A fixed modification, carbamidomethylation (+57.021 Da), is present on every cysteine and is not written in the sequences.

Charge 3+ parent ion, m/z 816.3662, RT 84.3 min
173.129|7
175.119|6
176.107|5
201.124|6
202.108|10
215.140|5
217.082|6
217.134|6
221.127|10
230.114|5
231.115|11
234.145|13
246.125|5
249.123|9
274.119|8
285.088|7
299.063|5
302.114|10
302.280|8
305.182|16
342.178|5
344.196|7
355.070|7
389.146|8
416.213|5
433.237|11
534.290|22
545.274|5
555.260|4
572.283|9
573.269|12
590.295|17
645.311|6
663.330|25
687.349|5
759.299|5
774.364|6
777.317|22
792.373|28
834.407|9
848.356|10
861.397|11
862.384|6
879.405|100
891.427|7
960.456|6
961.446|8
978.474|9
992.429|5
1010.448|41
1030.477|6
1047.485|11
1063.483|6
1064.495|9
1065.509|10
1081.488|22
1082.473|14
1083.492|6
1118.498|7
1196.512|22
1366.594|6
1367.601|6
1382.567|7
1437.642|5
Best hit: FTLGGNPFGSSWDAMSEETQASK
Confidence: 99%
Molecular formula: C106H155N27O38S | Theoretical neutral mass: 2446.0747 Da | Explained intensity: 78% | Bonds covered: 17 of 22 | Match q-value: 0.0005 | Measured neutral mass: 2446.077 Da | Specificity: one end was not made by the enzyme | Order taken from the database: F1-T2, L3-N6, S22-K23
Annotation: 215.140 = internal TL, 217.082 = internal SE, 221.127 = a2, 230.114 = internal TQ, 231.115 = b2-H2O, 234.145 = y2, 246.125 = internal SW-CO, 249.123 = b2, 274.119 = internal SW, 302.114 = internal WD, 305.182 = y3, 342.178 = internal LGGN, 344.196 = b3-H2O, 389.146 = internal SWD, 416.213 = y4-NH3, 433.237 = y4, 534.290 = y5, 572.283 = b6-H2O, 573.269 = b6-NH3, 590.295 = b6, 645.311 = y6-H2O, 663.330 = y6, 687.349 = b7, 774.364 = y7-H2O, 792.373 = y7, 834.407 = b8, 861.397 = y8-H2O, 862.384 = y8-NH3, 879.405 = y8, 891.427 = b9, 960.456 = b10-H2O, 961.446 = b10-NH3, 978.474 = b10, 992.429 = y9-H2O, 1010.448 = y9, 1047.485 = b11-H2O, 1063.483 = y10-H2O, 1065.509 = b11, 1081.488 = y10, 1196.512 = y11, 1366.594 = b13, 1367.601 = b13 13C, 1382.567 = y12, 1437.642 = b14

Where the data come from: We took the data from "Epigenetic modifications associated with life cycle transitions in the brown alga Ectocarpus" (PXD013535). Species of origin: Ectocarpus siliculosus. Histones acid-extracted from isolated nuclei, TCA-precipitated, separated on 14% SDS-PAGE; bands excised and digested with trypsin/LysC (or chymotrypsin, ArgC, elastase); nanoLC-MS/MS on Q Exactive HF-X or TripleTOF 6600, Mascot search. Conditions of this sample: strain: Ec32; material: histones from isolated nuclei; extract: acid-extracted histones, SDS-PAGE gel band, protease digest. Proteins were proteolysed with trypsin. Instrument = Q Exactive HF-X; fragmentation = HCD.